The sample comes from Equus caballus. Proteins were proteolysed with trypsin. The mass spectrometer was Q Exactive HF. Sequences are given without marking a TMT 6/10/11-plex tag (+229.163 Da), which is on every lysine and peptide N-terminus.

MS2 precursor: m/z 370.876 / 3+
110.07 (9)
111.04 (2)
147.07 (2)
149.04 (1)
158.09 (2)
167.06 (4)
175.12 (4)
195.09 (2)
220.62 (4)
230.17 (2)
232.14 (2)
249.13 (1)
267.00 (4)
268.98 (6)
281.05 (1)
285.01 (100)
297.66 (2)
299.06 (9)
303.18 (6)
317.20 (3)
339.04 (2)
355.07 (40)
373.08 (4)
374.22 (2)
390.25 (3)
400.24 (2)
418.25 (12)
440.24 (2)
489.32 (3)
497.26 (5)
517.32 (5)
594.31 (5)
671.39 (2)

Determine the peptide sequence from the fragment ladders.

Given a precursor m/z of 370.876 and a charge of 3+, the neutral mass equals 1109.606 Da.

y ladder, read from the C-terminal end, beginning with water plus a proton (19.018):
y1 175.12: +156.10 = R
y2 232.14: +57.02 = G
y3 303.18: +71.04 = A
y4 440.24: +137.06 = H
y5 497.26: +57.02 = G
y6 594.31: +97.05 = P
From the end of the y ladder to the whole peptide (MH+): 516.30 = maybe M + R, or T + W, after taking off the terminal +229.16; order not shown

b series, read from the N-terminus, beginning at a proton (1.007):
b1 317.20: +316.19 = S with the terminal +229.16
b2 418.25: +101.05 = T
b3 517.32: +99.07 = V
b5 671.39: +154.07 = maybe G + P; order not shown

The peptide that matches is STVPGHAGR, with a calculated mass of 1109.614 Da.

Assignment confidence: 0.99
Annotated peaks:
  175.12 y1
  232.14 y2
  303.18 y3
  440.24 y4
  220.62 y4++
  497.26 y5
  249.13 y5++
  594.31 y6
  297.66 y6++
  317.20 b1
  418.25 b2
  517.32 b3
  671.39 b5
  158.09 y1-NH3
  400.24 b2-H2O
  390.25 a2
  489.32 a3
  110.07 Imm-H
  230.17 tag ion